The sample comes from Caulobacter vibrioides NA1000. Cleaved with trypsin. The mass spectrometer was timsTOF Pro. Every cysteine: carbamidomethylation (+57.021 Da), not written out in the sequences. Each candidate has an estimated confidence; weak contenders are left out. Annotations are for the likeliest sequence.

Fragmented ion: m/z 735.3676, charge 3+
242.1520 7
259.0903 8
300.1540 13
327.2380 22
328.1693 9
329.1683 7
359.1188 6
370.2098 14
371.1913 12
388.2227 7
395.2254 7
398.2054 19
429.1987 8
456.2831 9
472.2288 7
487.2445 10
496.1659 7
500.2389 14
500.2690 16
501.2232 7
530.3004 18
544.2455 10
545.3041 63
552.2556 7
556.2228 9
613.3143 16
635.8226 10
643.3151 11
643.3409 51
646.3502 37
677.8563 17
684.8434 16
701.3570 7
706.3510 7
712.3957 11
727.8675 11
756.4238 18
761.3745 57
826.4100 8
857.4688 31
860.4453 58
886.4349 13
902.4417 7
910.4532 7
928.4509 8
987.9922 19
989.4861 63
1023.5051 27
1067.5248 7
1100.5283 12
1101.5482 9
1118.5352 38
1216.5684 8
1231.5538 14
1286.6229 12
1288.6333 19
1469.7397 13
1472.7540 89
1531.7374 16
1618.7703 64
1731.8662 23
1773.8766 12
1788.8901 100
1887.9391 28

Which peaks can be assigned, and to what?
{"530.30": "y4", "684.84": "y12^2+", "1531.74": "y13 +Y", "1618.77": "y14 +S", "1731.87": "y15 +L", "1788.89": "y16 +G", "1887.94": "y17 +V", "987.99": "y18^2+ +S", "1023.51": "y19^2+ +A", "1101.55": "b12", "886.43": "y16-17^2+", "398.21": "b5-18"}

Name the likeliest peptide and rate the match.
ASASVGLSYGAHSNLCVNQIR
Assignment confidence: 0.99
Likely also present: AIANDETLPLEER [z=2] - b4 370.21, y5 643.34, y6 756.42, y7 857.47, y11 1286.62